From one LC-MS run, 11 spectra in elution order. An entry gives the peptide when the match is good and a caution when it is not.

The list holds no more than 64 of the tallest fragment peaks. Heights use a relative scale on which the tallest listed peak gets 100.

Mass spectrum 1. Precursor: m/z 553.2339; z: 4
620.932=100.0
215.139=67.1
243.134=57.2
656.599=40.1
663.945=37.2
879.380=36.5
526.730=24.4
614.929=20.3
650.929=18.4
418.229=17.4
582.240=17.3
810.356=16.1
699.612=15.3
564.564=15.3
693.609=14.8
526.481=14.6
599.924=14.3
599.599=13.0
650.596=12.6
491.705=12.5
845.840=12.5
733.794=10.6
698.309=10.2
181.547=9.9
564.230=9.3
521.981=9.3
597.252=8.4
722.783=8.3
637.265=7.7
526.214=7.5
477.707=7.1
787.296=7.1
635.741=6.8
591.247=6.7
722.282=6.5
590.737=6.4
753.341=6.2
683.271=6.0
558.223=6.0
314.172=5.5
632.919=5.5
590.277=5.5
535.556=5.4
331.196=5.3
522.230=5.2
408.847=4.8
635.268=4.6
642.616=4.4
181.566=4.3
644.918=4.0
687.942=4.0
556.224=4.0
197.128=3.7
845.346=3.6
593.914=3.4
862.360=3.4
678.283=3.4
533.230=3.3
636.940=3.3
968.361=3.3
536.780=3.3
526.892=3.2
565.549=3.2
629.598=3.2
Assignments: y3 (331.196) | y4 (418.229) | y6 (590.277) | y7 (753.341) | y8 (810.356) | y11++ (635.741) | y14++ (787.296) | y17+++ (632.919) | y18+++ (656.599) | y19+++ (699.612) | b2 (243.134) | b3 (314.172) | a2 (215.139)
Putative IDs:
1. LEAVSHTSDM[+31.9898]HC[+57.0215]GYGDSPSK [high, 90%]
Bonds covered: 10 of 19
Taxon: Mus musculus
Precursor neutral mass: 2208.906 Da

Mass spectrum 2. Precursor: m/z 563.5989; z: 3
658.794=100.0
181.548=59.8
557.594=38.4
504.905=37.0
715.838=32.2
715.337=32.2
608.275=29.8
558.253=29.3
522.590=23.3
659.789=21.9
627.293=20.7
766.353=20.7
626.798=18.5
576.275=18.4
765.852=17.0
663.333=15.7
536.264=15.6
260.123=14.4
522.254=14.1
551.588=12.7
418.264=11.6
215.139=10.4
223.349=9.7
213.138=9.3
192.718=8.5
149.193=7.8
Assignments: y9++ (608.275) | y10++ (658.794) | y11++ (715.337) | y12++ (765.852) | b3 (260.123) | b11++ (627.293) | y10-CH4SO++ (626.798) | prec-H2O+++ (557.594) | int(TI) (215.139) | y11++ 13C (715.838) | y12++ 13C (766.353)
Putative IDs:
1. TGTITTFEH[+57.0215]AHNM[+15.9949]R [very low, 15%]
2. TGTITTFEHAH[+57.0215]NM[+15.9949]R [very low, 15%]
3. TGTITTFE[+57.0215]HAHNM[+15.9949]R [very low, 10%]
Localization is not certain.
Precursor neutral mass: 1687.775 Da

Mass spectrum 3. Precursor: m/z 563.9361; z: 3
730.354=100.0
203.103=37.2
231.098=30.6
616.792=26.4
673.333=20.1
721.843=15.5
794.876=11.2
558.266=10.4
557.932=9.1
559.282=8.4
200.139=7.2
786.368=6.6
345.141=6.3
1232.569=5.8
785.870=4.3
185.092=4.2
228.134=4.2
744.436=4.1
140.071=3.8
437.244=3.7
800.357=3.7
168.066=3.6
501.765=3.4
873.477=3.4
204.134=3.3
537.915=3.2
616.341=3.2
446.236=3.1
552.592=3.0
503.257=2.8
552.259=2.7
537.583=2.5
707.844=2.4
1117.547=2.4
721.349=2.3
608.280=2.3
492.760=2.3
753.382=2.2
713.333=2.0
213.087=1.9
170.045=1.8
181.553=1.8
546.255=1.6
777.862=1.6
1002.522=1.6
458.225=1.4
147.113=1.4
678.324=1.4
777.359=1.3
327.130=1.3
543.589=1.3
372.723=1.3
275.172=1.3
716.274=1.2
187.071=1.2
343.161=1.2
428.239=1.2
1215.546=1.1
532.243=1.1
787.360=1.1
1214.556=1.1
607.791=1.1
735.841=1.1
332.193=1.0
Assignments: y1 (204.134) | y2 (275.172) | y4 (503.257) | y5 (616.341) | y6 (744.436) | y6++ (372.723) | y7 (873.477) | y7++ (437.244) | y8 (1002.522) | y8++ (501.765) | y9 (1117.547) | y9++ (559.282) | y10 (1232.569) | y10++ (616.792) | y11++ (673.333) | y12++ (730.354) | y13++ (794.876) | b2 (231.098) | b3 (345.141) | b4 (458.225) | y7-H2O++ (428.239) | y8-H2O++ (492.760) | y10-H2O (1214.556) | y10-NH3 (1215.546) | y10-H2O++ (607.791) | y10-NH3++ (608.280) | y12-H2O++ (721.349) | y12-NH3++ (721.843) | y13-H2O++ (785.870) | y13-NH3++ (786.368) | b2-H2O (213.087) | b3-H2O (327.130) | a2 (203.103) | prec-H2O+++ (557.932) | prec-NH3+++ (558.266) | int(NL-CO) (200.139) | int(NL) (228.134) | int(NLD) (343.161)
Putative IDs:
1. TENLDDEEKLNNAK[+57.0215] [very low, 35%]
2. TENLDDEEK[+57.0215]LNNAK [very low, 20%]
Localization is not certain.
Precursor neutral mass: 1688.786 Da

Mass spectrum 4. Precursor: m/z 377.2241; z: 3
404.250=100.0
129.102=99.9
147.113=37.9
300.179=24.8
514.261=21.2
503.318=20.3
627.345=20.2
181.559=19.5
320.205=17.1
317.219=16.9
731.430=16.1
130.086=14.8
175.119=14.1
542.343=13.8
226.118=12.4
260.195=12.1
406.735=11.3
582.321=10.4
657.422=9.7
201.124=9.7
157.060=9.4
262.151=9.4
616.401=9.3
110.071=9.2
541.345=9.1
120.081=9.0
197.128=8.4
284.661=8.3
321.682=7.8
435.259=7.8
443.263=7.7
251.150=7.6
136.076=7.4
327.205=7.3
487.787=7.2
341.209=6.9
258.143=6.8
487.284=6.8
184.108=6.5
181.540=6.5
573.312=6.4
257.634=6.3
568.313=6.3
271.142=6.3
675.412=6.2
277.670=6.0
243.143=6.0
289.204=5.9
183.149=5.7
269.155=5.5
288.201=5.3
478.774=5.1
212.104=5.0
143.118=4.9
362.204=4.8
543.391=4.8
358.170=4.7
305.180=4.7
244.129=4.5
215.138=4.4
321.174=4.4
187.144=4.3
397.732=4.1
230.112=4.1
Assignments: y1 (147.113) | y2 (260.195) | y3 (317.219) | y4 (404.250) | y5 (503.318) | y6 (616.401) | y7 (731.430) | y9++ (487.284) | b2 (271.142) | b4 (514.261) | b4++ (257.634) | b5 (627.345) | y1-NH3 (130.086) | y9-NH3++ (478.774) | a1 (129.102) | a2 (243.143) | int(KD) (244.129) | int(SGL) (258.143) | int(NKD) (358.170) | y9++ 13C (487.787)
Putative IDs:
1. [+57.0215]-VNKDIVSGLK [high, 90%]
Bonds covered: 9 of 9
Taxon: Mus musculus
Precursor neutral mass: 1128.650 Da

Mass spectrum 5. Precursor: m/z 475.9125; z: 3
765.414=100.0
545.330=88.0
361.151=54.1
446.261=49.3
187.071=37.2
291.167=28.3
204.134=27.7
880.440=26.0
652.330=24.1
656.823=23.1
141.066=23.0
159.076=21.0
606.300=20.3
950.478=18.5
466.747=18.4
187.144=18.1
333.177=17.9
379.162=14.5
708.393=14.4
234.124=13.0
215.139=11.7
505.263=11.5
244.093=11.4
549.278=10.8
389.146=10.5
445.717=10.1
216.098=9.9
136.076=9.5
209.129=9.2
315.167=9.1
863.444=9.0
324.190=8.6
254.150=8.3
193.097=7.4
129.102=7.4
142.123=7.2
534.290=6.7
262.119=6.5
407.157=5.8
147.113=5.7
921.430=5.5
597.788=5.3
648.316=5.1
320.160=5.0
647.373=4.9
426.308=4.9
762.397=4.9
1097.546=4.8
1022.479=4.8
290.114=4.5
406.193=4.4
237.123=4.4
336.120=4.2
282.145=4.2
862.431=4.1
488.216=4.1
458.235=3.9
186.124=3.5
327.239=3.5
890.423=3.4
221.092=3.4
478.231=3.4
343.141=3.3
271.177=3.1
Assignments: y1 (204.134) | y2 (291.167) | y3 (406.193) | y4 (534.290) | y5 (647.373) | y5++ (324.190) | y6 (762.397) | y7 (863.444) | y8 (950.478) | y9 (1097.546) | y9++ (549.278) | y10++ (606.300) | y11++ (656.823) | b2 (215.139) | y1-H2O (186.124) | y10-NH3++ (597.788) | y11-NH3++ (648.316) | b4-H2O (458.235) | a2 (187.144)
Putative IDs:
1. ITNFSTDIKDSK[+57.0215] [moderate, 70%]
Precursor neutral mass: 1424.716 Da

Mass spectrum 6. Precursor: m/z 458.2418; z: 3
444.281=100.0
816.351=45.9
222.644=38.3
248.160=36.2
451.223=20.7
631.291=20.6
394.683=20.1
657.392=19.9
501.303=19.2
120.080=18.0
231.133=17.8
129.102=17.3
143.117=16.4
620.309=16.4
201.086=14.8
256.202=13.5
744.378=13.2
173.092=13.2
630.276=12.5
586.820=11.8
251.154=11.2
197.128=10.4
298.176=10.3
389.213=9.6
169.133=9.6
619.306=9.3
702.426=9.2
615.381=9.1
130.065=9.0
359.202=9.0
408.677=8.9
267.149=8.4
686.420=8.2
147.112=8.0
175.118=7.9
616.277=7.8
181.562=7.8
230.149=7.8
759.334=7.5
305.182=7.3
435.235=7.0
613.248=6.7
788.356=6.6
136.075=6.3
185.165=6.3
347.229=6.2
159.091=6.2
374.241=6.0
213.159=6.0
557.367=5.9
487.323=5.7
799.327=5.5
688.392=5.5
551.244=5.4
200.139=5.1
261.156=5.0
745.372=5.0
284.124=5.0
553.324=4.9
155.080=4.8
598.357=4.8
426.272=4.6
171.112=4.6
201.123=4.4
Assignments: y1 (147.112) | y2 (248.160) | y3 (347.229) | y4 (444.281) | y4++ (222.644) | y5 (557.367) | y9++ (586.820) | b2 (201.086) | b5 (630.276) | b6 (816.351) | b6++ (408.677) | y1-H2O (129.102) | y2-H2O (230.149) | y2-NH3 (231.133) | y4-H2O (426.272) | b5-NH3 (613.248) | b6-NH3 (799.327) | a2 (173.092) | a6 (788.356) | int(PV-CO) (169.133) | int(PV) (197.128) | int(VT) (201.123) | int(PVT) (298.176) | W immonium (159.091)
Putative IDs:
1. AEDK[+57.0215]EWIPVTK [very low, 35%]
2. AEDKE[+57.0215]WIPVTK [very low, 20%]
3. AED[+57.0215]KEWIPVTK [very low, 15%]
Localization is not certain.
Precursor neutral mass: 1371.704 Da

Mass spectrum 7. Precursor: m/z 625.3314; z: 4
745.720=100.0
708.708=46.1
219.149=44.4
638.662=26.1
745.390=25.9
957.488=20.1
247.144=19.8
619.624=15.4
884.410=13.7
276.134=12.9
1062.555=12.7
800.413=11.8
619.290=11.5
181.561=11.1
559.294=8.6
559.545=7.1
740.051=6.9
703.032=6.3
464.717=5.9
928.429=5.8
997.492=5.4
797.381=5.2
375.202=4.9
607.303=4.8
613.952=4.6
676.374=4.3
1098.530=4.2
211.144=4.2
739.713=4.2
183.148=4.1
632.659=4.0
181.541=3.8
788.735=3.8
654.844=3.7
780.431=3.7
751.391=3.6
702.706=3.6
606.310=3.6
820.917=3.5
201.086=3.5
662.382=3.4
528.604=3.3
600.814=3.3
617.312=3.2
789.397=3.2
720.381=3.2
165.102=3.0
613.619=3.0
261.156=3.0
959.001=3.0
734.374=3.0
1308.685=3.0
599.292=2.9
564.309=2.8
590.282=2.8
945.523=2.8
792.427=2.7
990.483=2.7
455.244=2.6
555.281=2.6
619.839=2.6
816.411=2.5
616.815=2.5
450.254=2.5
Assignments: none
Putative IDs: no reliable match
Precursor neutral mass: 2497.296 Da

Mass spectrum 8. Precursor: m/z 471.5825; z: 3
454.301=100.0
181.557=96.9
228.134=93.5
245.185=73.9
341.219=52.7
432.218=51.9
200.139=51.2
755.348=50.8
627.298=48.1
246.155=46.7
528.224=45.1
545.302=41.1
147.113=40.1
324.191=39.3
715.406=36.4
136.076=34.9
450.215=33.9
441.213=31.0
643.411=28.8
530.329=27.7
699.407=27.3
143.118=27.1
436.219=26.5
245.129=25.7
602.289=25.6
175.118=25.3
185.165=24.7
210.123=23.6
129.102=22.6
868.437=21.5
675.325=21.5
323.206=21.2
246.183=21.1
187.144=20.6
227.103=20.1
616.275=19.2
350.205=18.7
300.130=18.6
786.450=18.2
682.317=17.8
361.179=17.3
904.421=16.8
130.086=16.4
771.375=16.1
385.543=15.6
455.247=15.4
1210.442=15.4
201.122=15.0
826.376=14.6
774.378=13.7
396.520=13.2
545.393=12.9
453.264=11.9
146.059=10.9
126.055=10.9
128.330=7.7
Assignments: y1 (175.118) | y2 (246.155) | y3 (361.179) | y4 (432.218) | y5 (545.302) | y7 (715.406) | y8 (786.450) | b5 (528.224) | b6 (627.298) | b8 (755.348) | b9 (868.437) | int(VAG) (228.134) | int(VAGL) (341.219)
Putative IDs:
1. H[+15.9949]VGM[+15.9949]AVAGLLADAR [moderate, 70%]
Precursor neutral mass: 1411.726 Da

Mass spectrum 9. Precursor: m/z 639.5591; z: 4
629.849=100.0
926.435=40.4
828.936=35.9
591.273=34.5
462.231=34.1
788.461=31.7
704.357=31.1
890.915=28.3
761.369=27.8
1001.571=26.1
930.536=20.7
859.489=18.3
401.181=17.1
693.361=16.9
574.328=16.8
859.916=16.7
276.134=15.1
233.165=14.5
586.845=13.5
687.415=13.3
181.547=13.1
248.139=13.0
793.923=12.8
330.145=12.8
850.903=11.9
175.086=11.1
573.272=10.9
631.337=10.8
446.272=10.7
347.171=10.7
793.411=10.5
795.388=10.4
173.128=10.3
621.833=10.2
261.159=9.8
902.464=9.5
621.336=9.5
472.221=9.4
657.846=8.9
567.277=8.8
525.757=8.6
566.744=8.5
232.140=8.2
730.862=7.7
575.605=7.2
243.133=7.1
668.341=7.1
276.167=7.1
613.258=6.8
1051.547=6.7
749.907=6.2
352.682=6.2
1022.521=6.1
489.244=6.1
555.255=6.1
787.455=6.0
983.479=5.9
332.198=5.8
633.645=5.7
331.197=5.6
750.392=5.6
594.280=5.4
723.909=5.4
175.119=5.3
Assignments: y1 (175.119) | y2 (276.167) | y4 (462.231) | y5 (591.273) | y6 (704.357) | y6++ (352.682) | b13++ (761.369) | b15++ (890.915) | b15+++ (594.280) | b16++ (926.435) | y10-NH3++ (566.744)
Putative IDs:
1. YPALHKPENQDIDW[+15.9949]GALEGETR [very low, 35%]
Precursor neutral mass: 2554.207 Da

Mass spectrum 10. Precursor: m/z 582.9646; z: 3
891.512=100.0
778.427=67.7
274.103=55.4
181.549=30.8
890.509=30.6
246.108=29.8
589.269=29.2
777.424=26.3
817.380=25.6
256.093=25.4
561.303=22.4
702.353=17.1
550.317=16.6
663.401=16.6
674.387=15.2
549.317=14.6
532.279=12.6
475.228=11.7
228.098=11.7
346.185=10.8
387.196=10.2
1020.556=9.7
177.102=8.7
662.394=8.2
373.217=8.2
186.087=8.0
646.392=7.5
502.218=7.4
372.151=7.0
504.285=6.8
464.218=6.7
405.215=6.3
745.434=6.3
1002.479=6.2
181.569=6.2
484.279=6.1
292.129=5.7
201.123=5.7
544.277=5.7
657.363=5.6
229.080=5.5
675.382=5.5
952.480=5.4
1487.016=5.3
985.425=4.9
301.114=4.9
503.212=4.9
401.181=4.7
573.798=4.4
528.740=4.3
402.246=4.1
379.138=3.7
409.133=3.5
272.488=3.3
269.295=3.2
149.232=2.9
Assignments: y3 (346.185) | y4 (475.228) | y5 (589.269) | y6 (702.353) | y7 (817.380) | b2 (292.129) | b3 (405.215) | b4 (504.285) | b5 (561.303) | b6 (674.387) | b7 (745.434) | y8-H2O++ (464.218) | y9-NH3 (985.425) | y10-NH3++ (528.740) | a1 (177.102) | a6 (646.392) | int(GQD) (301.114) | int(AGQD) (372.151)
Putative IDs:
1. [+57.0215]-FSLVGIAGQDLNEGNR [moderate, 65%]
Precursor neutral mass: 1745.872 Da

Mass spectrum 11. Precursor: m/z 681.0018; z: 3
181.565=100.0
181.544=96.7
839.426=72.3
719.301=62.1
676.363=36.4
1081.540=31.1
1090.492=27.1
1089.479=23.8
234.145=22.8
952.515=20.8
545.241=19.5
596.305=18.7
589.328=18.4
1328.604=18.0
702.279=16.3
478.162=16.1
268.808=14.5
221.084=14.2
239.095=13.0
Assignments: y2 (234.145) | y5 (589.328) | y6 (676.363) | y7 (839.426) | y8 (952.515) | y9 (1081.540) | b4 (478.162) | b6 (719.301) | b9 (1089.479) | y10-H2O++ (596.305) | b6-NH3 (702.279) | b9 13C (1090.492)
Putative IDs:
1. NM[+31.9898]AEQIIQEIYSQVQSK [high, 85%]
Bonds covered: 8 of 16
Taxon: Mus musculus
Precursor neutral mass: 2039.984 Da

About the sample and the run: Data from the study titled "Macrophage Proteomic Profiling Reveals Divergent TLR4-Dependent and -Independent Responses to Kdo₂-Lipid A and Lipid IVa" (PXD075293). Source species: Mus musculus. Conditions of this sample: strain: immortalized bone-marrow-derived macrophages (iBMDM); material: cells; genotype: wild type; treatment: Pam3CSK4 priming then transfected Kdo2-lipid A (double stimulation); time: 6 h priming then 24 h transfection. Digestion enzyme: trypsin. Which instrument and fragmentation? LTQ Orbitrap Elite and HCD.